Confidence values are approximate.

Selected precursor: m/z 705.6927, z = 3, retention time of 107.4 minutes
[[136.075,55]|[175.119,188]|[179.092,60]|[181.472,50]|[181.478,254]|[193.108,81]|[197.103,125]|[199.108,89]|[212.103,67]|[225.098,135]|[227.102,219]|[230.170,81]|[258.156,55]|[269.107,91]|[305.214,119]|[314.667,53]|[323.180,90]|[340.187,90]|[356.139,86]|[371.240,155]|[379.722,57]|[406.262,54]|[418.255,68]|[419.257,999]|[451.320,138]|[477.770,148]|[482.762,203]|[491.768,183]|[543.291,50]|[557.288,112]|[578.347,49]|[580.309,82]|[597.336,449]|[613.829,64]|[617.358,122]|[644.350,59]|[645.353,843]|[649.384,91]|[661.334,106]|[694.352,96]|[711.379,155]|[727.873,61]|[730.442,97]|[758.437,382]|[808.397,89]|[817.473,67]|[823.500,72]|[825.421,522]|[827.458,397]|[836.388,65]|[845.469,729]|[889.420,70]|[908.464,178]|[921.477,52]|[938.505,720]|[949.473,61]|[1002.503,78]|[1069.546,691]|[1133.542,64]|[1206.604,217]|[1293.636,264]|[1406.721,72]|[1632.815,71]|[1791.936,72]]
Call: (tmtpro)-NPEISHMLNNPELM(ox)R
Chance of being right: 99%
PTMs: a TMTpro tag on the N-terminus and oxidation on M14 | Elemental formula: C83[13C]7H148N24[15N]2O28S2 | Calculated monoisotopic mass: 2114.0573 Da | Precursor error: -0.5 ppm | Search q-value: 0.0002 | Neutral mass: 2114.056 Da
Annotation: y1 at 175.119, internal SH-CO at 197.103, internal PE-CO at 199.108, internal NP at 212.103, internal SH at 225.098, internal PE at 227.102, y2-CH4SO at 258.156, internal HM at 269.107, whole tag at 305.214, internal PEI at 340.187, internal SHM at 356.139, y3-CH4SO at 371.240, b1 at 419.257, b6-H2O²⁺ at 482.762, b6²⁺ at 491.768, b7²⁺ at 557.288, y5-CH4SO at 597.336, b8²⁺ at 613.829, a3 at 617.358, b3 at 645.353, y5 at 661.334, y6-CH4SO at 711.379, b10²⁺ at 727.873, a4 at 730.442, b4 at 758.437, a5 at 817.473, y7-CH4SO at 825.421, b5-H2O at 827.458, b5 at 845.469, y7 at 889.420, y8-CH4SO at 938.505, y8 at 1002.503, y9-CH4SO at 1069.546, y9 at 1133.542, y10-CH4SO at 1206.604, y11-CH4SO at 1293.636, y12-CH4SO at 1406.721, y14-CH4SO at 1632.815

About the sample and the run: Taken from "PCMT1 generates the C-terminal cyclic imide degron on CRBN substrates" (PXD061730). Species in the dataset: Homo sapiens and Mus musculus. Sample details: run type: fraction series; material: hippocampus; tmt channels: wild type and Crbn knockout mice (4 each); fraction: 10. Protein cleavage by trypsin. The fragmentation method was HCD, and the measurements were made on Orbitrap Eclipse.